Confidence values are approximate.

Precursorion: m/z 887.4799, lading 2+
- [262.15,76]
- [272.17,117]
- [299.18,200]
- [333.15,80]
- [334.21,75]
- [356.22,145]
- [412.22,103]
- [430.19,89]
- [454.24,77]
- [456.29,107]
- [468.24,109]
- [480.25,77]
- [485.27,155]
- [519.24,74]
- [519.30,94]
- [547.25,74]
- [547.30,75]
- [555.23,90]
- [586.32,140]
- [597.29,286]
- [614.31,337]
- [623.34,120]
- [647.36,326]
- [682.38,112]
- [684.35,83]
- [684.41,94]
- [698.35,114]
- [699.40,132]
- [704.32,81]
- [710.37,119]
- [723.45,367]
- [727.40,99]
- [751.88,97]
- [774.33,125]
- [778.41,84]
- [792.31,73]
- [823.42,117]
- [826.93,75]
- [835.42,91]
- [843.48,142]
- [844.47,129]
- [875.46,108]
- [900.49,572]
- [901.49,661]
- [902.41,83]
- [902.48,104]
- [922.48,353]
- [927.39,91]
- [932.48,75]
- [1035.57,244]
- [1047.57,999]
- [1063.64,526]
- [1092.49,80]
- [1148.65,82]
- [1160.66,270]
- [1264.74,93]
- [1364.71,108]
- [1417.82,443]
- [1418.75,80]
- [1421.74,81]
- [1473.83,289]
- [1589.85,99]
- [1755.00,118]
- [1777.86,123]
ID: IAK[+43.0058]EEIFGPVQQIMK
P(correct): 0.90
Modified residues: carbamylation on K3; Intensity explained: 37%; Cleavages seen: 9 of 14; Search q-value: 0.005; Order not fixed by the main ion series: I1-A2, P9-V10, Q12-K15
Ion assignments:
519.30 y4
647.36 y5
843.48 y7
900.49 y8
1047.57 y9
1160.66 y10
1418.75 y12
1589.85 y13
485.27 b4
614.31 b5
727.40 b6
468.24 b4-NH3
597.29 b5-NH3
710.37 b6-NH3
586.32 a5
699.40 a6

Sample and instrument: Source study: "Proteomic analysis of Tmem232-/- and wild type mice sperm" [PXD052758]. In terms of species, the sample is from Mus musculus. The protease used was trypsin. The measurements were made on timsTOF Pro. The software merged each recognised isotope cluster into one peak at charge 1.